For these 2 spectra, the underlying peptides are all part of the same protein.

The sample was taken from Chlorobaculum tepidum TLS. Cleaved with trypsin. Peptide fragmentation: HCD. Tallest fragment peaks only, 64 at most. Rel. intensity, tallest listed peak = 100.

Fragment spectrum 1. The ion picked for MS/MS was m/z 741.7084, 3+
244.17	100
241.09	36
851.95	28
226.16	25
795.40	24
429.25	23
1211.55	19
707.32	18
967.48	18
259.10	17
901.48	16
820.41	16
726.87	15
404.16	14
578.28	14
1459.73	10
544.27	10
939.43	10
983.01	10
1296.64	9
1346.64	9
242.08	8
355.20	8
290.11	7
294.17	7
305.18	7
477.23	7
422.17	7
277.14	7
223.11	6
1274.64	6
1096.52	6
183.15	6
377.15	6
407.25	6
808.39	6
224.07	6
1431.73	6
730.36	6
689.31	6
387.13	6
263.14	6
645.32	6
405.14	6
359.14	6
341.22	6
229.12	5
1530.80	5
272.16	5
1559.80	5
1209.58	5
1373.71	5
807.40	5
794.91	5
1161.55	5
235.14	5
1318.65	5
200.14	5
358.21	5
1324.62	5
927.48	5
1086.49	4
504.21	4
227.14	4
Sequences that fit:
1. NGSYVLHRPLFMYTN[Deamidated]GQPK	99%
Labelled peaks:
- 226.16: y2-H2O
- 227.14: y2-NH3
- 235.14: internal-YV-CO
- 241.09: b3-H2O
- 242.08: b3-NH3
- 244.17: y2
- 259.10: b3
- 263.14: internal-YV
- 294.17: internal-HR
- 355.20: y3-NH3
- 358.21: internal-PLF
- 404.16: b4-H2O
- 405.14: b4-NH3
- 407.25: internal-LHR
- 422.17: b4
- 429.25: y4
- 504.21: b5-NH3
- 544.27: y5
- 645.32: y6
- 726.87: y12++
- 795.40: y13++
- 808.39: y7
- 851.95: y14++
- 901.48: y15++
- 927.48: b8
- 939.43: y8
- 983.01: y16++
- 1086.49: y9
- 1296.64: y11

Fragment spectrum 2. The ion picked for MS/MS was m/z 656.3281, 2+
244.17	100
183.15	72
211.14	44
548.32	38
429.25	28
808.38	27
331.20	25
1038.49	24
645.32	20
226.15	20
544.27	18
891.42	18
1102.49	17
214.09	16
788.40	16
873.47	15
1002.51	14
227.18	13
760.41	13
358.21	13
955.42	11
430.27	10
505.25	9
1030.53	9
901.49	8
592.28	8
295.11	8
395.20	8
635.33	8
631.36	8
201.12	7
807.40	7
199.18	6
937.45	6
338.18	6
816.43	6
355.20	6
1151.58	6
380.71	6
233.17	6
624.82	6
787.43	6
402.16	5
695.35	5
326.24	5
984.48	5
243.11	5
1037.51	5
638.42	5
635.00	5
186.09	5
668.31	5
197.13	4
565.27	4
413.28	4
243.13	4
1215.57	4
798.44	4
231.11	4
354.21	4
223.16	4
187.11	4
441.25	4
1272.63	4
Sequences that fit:
1. PLFM[Oxidation]YTNGQPK	90%
Labelled peaks:
- 183.15: a2
- 211.14: b2
- 226.15: y2-H2O
- 244.17: y2
- 354.21: y3-H2O
- 355.20: y3-NH3
- 358.21: b3
- 429.25: y4
- 441.25: b4-CH4SO
- 505.25: b4
- 668.31: b5
- 807.40: y7
- 1037.51: y9-CH4SO

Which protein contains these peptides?
Phosphate-binding protein (CT0895, Q8KDZ9).

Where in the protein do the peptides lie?
NGSYVLHRPLFMYTNGQPK (225-243), PLFMYTNGQPK (233-243).

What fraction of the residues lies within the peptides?
The coverage comes to 19 of 270 residues, or 7%.